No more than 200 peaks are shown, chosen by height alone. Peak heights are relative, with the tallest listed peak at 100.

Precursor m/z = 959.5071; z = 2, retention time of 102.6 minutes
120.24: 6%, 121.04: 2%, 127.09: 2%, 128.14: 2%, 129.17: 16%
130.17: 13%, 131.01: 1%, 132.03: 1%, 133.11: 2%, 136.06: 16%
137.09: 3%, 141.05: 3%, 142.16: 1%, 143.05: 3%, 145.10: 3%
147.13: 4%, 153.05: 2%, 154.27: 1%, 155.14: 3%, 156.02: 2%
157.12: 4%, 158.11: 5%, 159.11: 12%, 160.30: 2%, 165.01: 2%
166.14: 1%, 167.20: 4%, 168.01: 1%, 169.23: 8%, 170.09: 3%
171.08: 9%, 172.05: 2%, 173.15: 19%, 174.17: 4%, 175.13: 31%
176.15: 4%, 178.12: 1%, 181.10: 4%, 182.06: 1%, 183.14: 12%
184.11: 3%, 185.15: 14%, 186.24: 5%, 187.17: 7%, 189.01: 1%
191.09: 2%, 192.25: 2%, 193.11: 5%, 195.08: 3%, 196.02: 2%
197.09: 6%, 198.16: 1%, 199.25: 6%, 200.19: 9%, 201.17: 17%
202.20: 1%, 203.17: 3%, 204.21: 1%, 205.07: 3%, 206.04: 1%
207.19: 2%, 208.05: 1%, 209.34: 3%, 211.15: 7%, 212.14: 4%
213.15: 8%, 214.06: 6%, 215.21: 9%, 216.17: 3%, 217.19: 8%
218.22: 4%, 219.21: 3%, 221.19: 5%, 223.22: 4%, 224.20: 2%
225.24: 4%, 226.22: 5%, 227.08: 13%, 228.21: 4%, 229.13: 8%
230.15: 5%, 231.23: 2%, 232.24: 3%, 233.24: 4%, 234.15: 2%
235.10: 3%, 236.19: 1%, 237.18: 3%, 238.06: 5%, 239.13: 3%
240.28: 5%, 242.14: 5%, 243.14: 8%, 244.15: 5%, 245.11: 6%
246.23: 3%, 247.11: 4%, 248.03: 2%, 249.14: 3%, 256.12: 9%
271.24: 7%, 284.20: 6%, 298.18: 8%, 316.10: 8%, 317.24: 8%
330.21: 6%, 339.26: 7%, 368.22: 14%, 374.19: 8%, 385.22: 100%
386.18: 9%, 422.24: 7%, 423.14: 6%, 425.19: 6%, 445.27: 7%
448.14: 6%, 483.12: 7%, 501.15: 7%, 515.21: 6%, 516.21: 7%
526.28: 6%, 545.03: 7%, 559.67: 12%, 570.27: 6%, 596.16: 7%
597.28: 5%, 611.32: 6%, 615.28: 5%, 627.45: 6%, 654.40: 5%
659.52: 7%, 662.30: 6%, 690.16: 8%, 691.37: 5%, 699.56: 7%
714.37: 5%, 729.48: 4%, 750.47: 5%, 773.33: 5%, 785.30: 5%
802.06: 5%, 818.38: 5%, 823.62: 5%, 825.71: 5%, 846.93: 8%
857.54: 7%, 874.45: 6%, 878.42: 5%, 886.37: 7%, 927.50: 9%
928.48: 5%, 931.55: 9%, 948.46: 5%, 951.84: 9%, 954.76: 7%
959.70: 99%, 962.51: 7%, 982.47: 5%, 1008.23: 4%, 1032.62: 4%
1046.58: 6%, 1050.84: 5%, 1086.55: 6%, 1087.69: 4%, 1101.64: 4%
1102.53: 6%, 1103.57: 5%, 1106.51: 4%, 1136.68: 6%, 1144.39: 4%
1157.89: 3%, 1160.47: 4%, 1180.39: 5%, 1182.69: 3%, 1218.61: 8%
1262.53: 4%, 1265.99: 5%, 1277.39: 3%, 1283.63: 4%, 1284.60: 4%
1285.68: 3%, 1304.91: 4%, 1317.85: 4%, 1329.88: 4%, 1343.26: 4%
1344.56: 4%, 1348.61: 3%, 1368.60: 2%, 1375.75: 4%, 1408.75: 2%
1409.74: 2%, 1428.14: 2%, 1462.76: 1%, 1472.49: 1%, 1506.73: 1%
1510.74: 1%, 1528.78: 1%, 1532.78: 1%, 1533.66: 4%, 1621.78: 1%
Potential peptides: {"SIDELLERPFFADPLR": 0.90}
Elemental formula: C88H136N22O26
Mass error: +0.0 ppm
Share of listed intensity explained: 22%
Cleavages seen: 7 of 15
Observed mass: 1917.000 Da
Residues whose order the peaks leave open: S1-I2, L5-E7, P9-D13, P14-L15
Peak identities: 120.24 -> imm. F, 157.12 -> y1-H2O, 158.11 -> y1-NH3, 173.15 -> a2, 175.13 -> y1, 183.14 -> b2-H2O, 201.17 -> b2, 298.18 -> b3-H2O, 316.10 -> b3, 368.22 -> y3-NH3, 385.22 -> y3, 386.18 -> y3 isotope, 445.27 -> b4, 559.67 -> y9++, 962.51 -> y8, 1182.69 -> b10-H2O, 1533.66 -> b13

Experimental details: This sample is of Mycolicibacterium smegmatis origin. Digest: trypsin. Mass spectrometer: Orbitrap Fusion. Low-resolution MS/MS; allow 0.5 m/z on fragment masses.